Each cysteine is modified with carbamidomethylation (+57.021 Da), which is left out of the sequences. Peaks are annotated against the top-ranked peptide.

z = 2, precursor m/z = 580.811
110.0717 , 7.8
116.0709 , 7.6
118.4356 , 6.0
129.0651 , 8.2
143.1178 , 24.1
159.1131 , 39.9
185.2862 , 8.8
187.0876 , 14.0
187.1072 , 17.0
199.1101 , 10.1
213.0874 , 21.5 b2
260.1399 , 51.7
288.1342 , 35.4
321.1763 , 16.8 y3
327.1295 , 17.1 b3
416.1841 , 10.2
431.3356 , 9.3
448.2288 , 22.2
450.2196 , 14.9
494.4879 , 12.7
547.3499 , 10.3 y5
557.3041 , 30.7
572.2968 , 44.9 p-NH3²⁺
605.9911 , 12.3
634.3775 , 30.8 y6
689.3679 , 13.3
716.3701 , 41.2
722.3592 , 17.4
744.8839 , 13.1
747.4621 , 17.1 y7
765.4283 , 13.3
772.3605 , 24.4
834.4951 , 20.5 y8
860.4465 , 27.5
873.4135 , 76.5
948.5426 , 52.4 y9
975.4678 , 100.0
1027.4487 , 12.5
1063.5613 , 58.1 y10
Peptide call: PDNSISLISSK 0.99
Calculated mass: 1159.6085 Da; Matched intensity: 30%; From protein: Periplasmic oligopeptide-binding protein (oppA, A0A0D8FXN5); Protein's organism: Ferrimicrobium acidiphilum; Observed mass: 1159.607 Da; Order taken from the database: S9-K11

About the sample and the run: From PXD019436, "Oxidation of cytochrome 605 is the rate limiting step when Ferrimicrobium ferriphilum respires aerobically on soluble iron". Taxon: Ferrimicrobium acidiphilum DSM 19497. Cleavage enzyme: trypsin. For these measurements the instrument was Orbitrap Fusion and fragmentation was done by HCD.